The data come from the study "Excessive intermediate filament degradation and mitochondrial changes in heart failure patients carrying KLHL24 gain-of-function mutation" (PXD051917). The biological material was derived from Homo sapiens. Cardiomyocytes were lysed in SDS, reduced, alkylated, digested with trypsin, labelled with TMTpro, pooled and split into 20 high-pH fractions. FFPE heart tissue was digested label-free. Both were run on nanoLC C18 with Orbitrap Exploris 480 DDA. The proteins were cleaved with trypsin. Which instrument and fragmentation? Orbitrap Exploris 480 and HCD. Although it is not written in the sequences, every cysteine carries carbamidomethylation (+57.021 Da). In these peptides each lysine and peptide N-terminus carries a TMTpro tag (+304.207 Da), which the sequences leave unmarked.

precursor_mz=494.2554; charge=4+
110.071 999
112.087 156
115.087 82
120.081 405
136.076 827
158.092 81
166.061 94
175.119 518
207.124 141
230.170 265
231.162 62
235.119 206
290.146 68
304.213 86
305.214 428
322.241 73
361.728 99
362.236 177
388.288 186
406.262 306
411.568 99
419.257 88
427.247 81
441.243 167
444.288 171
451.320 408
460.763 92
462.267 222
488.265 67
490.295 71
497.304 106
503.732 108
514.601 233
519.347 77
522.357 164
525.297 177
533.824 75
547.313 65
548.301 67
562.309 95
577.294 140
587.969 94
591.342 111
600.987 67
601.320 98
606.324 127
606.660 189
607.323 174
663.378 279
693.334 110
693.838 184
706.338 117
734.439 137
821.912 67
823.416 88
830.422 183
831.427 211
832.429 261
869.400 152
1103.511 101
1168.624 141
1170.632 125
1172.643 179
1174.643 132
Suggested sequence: TLTNHPHYEDSSLR
Reliability: 99%
Modified residues: only the fixed ones
Molecular formula: C79[13C]7H133N23[15N]2O28
Precursor mass error: -0.1 ppm
Intensity explained: 39%
Bond coverage: 10 of 13
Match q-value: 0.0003
Taxon: Homo sapiens
Order not fixed by the main ion series: T3-N4, S11-L13
Peak assignments:
immonium H	110.071
immonium R-NH3	112.087
immonium Y	136.076
y1-NH3	158.092
y1	175.119
intact tag	305.214
b1	406.262
b5-H2O++	427.247
y4	462.267
y8++	503.732
b2	519.347
y5	577.294
y6	706.338
b4	734.439
y7	869.400
y9	1103.511